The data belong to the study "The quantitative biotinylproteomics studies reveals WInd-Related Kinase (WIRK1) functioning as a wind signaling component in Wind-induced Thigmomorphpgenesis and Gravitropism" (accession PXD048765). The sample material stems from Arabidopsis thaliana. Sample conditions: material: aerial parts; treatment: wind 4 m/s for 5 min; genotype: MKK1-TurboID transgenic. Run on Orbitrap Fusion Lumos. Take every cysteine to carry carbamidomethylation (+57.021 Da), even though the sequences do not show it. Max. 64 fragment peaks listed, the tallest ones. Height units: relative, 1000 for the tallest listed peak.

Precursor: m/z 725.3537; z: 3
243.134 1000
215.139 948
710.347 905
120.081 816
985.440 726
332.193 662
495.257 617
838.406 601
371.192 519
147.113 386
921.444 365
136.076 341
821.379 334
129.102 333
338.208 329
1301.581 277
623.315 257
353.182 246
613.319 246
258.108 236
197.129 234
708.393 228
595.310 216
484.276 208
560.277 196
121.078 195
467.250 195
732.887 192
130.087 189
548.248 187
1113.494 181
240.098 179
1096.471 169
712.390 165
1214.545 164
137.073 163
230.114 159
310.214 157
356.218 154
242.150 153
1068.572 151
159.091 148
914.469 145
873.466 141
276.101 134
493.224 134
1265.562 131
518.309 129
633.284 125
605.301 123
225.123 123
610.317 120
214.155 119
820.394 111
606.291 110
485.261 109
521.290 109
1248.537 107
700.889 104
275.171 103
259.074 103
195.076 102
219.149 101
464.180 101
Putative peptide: ELLEQLFSTQM[Oxidation]QSQYGQK
Conf.: almost certain, 99%
Modifications: oxidation on M11
Elemental formula: C94H148N24O33S
Theoretical neutral mass: 2173.0361 Da
Backbone bonds with an ion: 15 of 17
Residues the ladder does not order: E1-L2, L6-F7
Assigned peaks:
imm F: 120.081
y1-H2O: 129.102
y1-NH3: 130.087
imm Y: 136.076
y1: 147.113
int. QL-CO: 214.155
a2: 215.139
b2-H2O: 225.123
int. TQ: 230.114
int. EQ-H2O: 240.098
int. QL: 242.150
b2: 243.134
int. EQ: 258.108
y2: 275.171
int. QM[Oxidation]: 276.101
y3: 332.193
b3-H2O: 338.208
int. LEQ-H2O: 353.182
b3: 356.218
int. LEQ: 371.192
int. STQM[Oxidation]: 464.180
b4-H2O: 467.250
int. LLEQ: 484.276
b4: 485.261
y8(2+): 493.224
y4: 495.257
y9-H2O(2+): 548.248
b5-H2O: 595.310
y5-NH3: 606.291
b5: 613.319
y5: 623.315
b6-H2O: 708.393
y6: 710.347
y7-H2O: 820.394
y7-NH3: 821.379
y7: 838.406
b7: 873.466
y8-CH4SO: 921.444
y8: 985.440
y9-NH3: 1096.471
y9: 1113.494
y10: 1214.545
y11: 1301.581